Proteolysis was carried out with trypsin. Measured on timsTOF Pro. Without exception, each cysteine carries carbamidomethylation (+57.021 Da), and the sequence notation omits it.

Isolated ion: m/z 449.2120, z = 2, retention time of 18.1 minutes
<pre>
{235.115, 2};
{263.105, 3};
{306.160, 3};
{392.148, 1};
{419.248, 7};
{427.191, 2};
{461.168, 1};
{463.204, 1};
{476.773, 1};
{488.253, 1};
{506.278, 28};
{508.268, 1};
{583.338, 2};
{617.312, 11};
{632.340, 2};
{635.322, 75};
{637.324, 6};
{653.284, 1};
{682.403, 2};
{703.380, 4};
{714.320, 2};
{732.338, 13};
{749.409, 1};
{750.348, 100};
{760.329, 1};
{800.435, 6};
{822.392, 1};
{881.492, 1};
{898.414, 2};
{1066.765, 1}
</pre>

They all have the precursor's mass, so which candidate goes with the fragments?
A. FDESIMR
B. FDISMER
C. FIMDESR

A, that is, FDESIMR.

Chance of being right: 99%
Peak identities:
| m/z | ion |
|---|---|
| 750.348 | y6 |
| 635.322 | y5 |
| 506.278 | y4 |
| 732.338 | y6-H2O |
| 617.312 | y5-H2O |
| 419.248 | y3 |
| 263.105 | b2 |
| 306.160 | y2 |
| 461.168 | b4-H2O |
| 392.148 | b3 |